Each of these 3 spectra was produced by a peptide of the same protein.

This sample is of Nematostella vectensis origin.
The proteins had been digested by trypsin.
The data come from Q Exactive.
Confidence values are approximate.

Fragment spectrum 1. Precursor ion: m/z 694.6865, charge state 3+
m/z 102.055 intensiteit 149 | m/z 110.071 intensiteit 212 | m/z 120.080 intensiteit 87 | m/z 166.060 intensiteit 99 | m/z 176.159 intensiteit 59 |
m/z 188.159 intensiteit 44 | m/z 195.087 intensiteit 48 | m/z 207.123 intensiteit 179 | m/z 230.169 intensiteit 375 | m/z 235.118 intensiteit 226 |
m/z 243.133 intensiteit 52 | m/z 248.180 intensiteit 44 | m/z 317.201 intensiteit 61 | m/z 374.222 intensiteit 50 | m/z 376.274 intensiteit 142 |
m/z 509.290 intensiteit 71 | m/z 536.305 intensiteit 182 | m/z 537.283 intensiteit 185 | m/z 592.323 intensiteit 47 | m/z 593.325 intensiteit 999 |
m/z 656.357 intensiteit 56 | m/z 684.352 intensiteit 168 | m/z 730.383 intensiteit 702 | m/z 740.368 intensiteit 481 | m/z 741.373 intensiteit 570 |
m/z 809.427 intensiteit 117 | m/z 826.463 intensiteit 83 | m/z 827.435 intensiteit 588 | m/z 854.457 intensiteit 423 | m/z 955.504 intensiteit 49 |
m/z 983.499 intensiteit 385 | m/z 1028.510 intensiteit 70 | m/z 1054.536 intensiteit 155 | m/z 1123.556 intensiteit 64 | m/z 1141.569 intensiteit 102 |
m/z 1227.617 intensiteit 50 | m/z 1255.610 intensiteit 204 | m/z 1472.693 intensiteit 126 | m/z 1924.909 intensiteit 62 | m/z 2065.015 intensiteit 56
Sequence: (+229.16)-SGYFGLEASNPHGC(+57.02)K(+229.16)
Match probability: 99%
Matched peaks:
mz,ion
593.325,y3
730.383,y4
827.435,y5
741.373,b5
854.457,b6
983.499,b7
230.169,cleaved tag
235.118,internal-PH
110.071,imm(H)
1255.610,b10
537.283,b3
536.305,y2
207.123,internal-PH-CO
684.352,b4
1054.536,b8
102.055,imm(E)
376.274,y1
1472.693,b12-NH3
1141.569,b9
120.080,imm(F)
826.463,a6
509.290,a3
1028.510,y7
1123.556,b9-H2O
317.201,b1
656.357,a4
243.133,internal-LE
374.222,b2
1227.617,a10
955.504,a7
195.087,internal-HG

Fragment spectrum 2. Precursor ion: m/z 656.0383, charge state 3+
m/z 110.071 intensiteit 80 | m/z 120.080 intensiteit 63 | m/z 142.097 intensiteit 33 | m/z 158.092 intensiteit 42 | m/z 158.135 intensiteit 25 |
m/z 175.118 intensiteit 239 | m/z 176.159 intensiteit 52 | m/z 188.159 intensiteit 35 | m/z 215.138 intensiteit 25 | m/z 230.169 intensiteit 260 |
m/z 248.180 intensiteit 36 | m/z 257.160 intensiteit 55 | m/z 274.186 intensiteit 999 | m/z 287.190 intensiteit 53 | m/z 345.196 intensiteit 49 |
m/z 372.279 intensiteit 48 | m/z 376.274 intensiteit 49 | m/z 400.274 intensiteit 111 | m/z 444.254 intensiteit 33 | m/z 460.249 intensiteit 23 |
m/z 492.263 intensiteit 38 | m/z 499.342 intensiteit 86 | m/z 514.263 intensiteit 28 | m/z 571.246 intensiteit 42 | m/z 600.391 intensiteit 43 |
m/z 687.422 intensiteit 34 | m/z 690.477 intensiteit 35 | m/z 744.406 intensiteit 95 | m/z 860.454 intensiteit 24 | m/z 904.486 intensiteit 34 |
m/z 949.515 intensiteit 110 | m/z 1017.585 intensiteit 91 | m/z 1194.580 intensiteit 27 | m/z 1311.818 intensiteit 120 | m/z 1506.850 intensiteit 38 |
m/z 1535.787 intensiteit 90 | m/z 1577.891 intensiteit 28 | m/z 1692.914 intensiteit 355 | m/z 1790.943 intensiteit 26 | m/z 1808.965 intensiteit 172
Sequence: (+229.16)-GLVTSFDAK(+229.16)EADVR
Match probability: 99%
Matched peaks:
mz,ion
274.186,y2
1692.914,b12
230.169,cleaved tag
175.118,y1
400.274,b2
949.515,b7
1017.585,y7
499.342,b3
120.080,imm(F)
257.160,y2-NH3
287.190,b1
372.279,a2
600.391,b4
158.092,y1-NH3
1506.850,b10
687.422,b5
1577.891,b11
460.249,y4

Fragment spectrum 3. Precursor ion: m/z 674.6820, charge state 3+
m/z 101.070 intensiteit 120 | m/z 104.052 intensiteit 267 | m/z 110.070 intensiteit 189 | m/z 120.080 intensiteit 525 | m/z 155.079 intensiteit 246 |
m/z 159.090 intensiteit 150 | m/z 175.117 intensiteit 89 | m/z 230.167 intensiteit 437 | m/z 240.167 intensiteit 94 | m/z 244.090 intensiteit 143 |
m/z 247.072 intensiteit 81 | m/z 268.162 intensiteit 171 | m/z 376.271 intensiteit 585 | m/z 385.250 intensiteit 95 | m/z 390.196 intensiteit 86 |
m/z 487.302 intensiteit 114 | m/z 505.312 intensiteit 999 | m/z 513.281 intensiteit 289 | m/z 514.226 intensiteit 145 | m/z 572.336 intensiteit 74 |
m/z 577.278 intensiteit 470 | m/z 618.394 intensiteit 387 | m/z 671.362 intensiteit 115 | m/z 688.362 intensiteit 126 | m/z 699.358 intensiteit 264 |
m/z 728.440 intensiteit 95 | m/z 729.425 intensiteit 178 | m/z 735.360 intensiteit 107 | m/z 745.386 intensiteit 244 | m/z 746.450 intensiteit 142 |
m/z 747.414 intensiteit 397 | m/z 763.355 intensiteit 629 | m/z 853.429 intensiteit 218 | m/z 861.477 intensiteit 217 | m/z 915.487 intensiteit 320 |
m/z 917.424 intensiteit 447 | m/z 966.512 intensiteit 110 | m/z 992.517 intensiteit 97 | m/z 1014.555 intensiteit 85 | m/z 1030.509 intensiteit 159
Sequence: (+229.16)-M(+15.99)AEWPGLMDQLEK(+229.16)
Match probability: 99%
Matched peaks:
mz,ion
505.312,y2
763.355,b4
376.271,y1
577.278,b3
917.424,b6
230.167,cleaved tag
618.394,y3
513.281,b3-CH4SO
104.052,imm(M)
699.358,b4-CH4SO
155.079,internal-PG
853.429,b6-CH4SO
861.477,y5
729.425,y4-NH3
268.162,internal-PGL
1030.509,b7
159.090,imm(W)
514.226,internal-PGLMD
244.090,internal-DQ
746.450,y4
101.070,imm(Q)
487.302,y2-H2O
966.512,b7-CH4SO
735.360,a4
992.517,y6
728.440,y4-H2O
247.072,internal-MD

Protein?
Laminin subunit gamma-1 (NEMVEDRAFT_v1g119462, A7SIF3).